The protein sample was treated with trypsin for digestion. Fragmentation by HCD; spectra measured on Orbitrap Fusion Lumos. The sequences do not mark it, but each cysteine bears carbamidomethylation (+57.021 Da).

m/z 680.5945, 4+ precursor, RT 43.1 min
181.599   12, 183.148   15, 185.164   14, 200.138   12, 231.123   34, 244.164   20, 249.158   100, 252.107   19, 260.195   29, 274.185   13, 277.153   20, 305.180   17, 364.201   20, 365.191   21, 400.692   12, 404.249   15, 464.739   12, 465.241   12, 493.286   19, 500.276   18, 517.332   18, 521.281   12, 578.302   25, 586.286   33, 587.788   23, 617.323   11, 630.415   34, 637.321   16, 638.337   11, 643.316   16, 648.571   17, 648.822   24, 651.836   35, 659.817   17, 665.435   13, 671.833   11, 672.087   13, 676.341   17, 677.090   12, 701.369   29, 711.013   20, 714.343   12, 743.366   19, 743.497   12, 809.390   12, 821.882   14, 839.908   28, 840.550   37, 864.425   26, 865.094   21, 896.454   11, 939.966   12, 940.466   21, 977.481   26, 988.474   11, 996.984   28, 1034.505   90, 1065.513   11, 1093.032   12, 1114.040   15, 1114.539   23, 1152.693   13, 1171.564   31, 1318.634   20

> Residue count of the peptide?
Peptide length = 25 residues.

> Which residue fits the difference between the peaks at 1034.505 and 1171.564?
Gap: 137.059 | Match: histidine (H) | Residue mass: 137.059

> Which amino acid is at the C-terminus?
Lysine, symbol K.

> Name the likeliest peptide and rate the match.
1. KHNLPHNSLNFVFHGGSGSTAQEIK [99%]

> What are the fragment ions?
y_2+ 260.195, y_10+ 977.481, y_11+ 1034.505, y_12+ 1171.564, y_12++ 586.286, y_13+ 1318.634, y_13++ 659.817, y_16++ 839.908, y_17++ 896.454, y_18++ 939.966, y_19++ 996.984, y_20++ 1065.513, y_21++ 1114.040, y_24+++ 864.425, y_24++++ 648.571, b_4+ 493.286, b_6++ 364.201, b_8++ 464.739, b_9++ 521.281, b_10++ 578.302, b_11++ 651.836, b_12++ 701.369, y_19-NH3++ 988.474, b_3-H2O++ 181.599, b_11-NH3++ 643.316, b_21-H2O++ 1093.032, precursor-NH3++++ 676.341, internal-HN 252.107, internal-HNL 365.191, b_8++ isotope 465.241, y_24++++ isotope 648.822, y_18++ isotope 940.466, y_21++ isotope 1114.539